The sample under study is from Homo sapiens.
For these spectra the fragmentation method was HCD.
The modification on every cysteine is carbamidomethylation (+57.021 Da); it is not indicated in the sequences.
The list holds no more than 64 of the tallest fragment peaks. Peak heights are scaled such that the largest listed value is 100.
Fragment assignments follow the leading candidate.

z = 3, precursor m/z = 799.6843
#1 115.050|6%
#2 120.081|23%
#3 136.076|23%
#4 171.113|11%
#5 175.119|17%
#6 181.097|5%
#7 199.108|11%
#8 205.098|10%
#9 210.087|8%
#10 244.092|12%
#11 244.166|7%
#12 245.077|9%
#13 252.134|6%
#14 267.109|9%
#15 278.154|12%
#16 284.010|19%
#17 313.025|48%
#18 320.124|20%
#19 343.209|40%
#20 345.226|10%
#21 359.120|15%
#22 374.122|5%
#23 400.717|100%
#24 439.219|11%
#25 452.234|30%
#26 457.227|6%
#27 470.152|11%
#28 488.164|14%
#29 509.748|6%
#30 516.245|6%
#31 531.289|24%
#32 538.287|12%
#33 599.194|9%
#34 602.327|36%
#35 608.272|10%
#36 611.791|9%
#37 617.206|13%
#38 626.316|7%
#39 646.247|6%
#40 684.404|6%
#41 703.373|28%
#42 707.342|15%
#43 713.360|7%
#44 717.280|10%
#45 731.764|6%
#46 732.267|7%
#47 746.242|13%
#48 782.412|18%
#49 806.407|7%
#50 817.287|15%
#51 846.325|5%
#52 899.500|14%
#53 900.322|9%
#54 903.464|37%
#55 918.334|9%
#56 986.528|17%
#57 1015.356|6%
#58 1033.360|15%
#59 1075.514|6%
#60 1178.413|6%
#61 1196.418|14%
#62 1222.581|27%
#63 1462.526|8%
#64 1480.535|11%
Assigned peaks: y1 at 175.119; y3 at 345.226; y5 at 531.289; y6 at 602.327; y7 at 703.373; y8++ at 400.717; y9 at 899.500; y10 at 986.528; b2 at 115.050; b3 at 244.092; b4 at 359.120; b5 at 488.164; b6 at 617.206; b7 at 746.242; b8 at 817.287; b9 at 918.334; b10 at 1033.360; b11 at 1196.418; y8-H2O at 782.412; b5-H2O at 470.152; b6-H2O at 599.194; b9-H2O at 900.322; b10-H2O at 1015.356; b11-H2O at 1178.413; b15-H2O at 1480.535; int. AV at 171.113; int. PT-H2O at 181.097; int. PT at 199.108; int. ED at 245.077; int. EDE at 374.122; imm. Y at 136.076
ID: GGEDEEEATDYGGTSVPTAGEAVR
Confidence: almost certain, 99%
Could also be: none
Elemental formula: C97H149N27O44
Mass error: +2.5 ppm
Bonds covered: 18 of 23
Neutral mass: 2396.031 Da
Residues whose order the peaks leave open: G12-T14, G20-E21, A22-V23